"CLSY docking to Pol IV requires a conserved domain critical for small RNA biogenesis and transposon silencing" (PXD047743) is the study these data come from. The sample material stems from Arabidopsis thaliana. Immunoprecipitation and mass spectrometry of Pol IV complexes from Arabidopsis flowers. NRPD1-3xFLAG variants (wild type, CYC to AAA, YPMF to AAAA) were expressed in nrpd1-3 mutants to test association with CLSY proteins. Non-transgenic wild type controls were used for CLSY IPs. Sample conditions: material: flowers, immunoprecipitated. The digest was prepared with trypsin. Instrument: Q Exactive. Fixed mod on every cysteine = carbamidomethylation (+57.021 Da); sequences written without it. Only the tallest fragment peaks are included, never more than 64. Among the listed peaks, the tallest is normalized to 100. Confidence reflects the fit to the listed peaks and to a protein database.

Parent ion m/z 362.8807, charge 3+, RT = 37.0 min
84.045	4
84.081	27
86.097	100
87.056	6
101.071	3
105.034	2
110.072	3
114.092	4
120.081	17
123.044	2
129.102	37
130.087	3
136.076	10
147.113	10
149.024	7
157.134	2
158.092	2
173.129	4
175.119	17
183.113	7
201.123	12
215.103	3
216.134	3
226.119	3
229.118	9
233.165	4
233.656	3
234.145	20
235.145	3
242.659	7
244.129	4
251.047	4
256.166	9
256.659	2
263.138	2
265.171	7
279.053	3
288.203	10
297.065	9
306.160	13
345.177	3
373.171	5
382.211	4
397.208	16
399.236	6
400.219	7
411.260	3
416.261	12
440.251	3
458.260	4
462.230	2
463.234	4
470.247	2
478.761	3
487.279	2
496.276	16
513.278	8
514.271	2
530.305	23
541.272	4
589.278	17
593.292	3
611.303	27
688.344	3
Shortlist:
#1 LKDTVNQLR: confident, 99%
PTMs: none
Chemical formula: C46H83N15O15
Intensity explained: 42%
Bond coverage: 6 of 8
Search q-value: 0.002
Taxon: Arabidopsis thaliana
Precursor neutral mass: 1085.620 Da
Identified fragments:
84.045	4 immonium Q-17
84.081	27 immonium K-17
86.097	100 immonium L/I
87.056	6 immonium N
101.071	3 immonium Q
105.034	2 n/a
110.072	3 n/a
114.092	4 n/a
120.081	17 n/a
123.044	2 n/a
129.102	37 n/a
130.087	3 n/a
136.076	10 n/a
147.113	10 n/a
149.024	7 n/a
157.134	2 n/a
158.092	2 y1-17
173.129	4 n/a
175.119	17 y1
183.113	7 n/a
201.123	12 n/a
215.103	3 n/a
216.134	3 n/a
226.119	3 n/a
229.118	9 n/a
233.165	4 n/a
233.656	3 n/a
234.145	20 n/a
235.145	3 n/a
242.659	7 n/a
244.129	4 n/a
251.047	4 n/a
256.166	9 n/a
256.659	2 n/a
263.138	2 n/a
265.171	7 n/a
279.053	3 n/a
288.203	10 y2
297.065	9 n/a
306.160	13 n/a
345.177	3 int. KDT
373.171	5 n/a
382.211	4 n/a
397.208	16 n/a
399.236	6 y3-17
400.219	7 b7(2+)
411.260	3 n/a
416.261	12 y3
440.251	3 b4-18
458.260	4 b4
462.230	2 n/a
463.234	4 n/a
470.247	2 n/a
478.761	3 y8-17(2+)
487.279	2 y8(2+)
496.276	16 n/a
513.278	8 y4-17
514.271	2 n/a
530.305	23 y4
541.272	4 n/a
589.278	17 n/a
593.292	3 n/a
611.303	27 n/a
688.344	3 n/a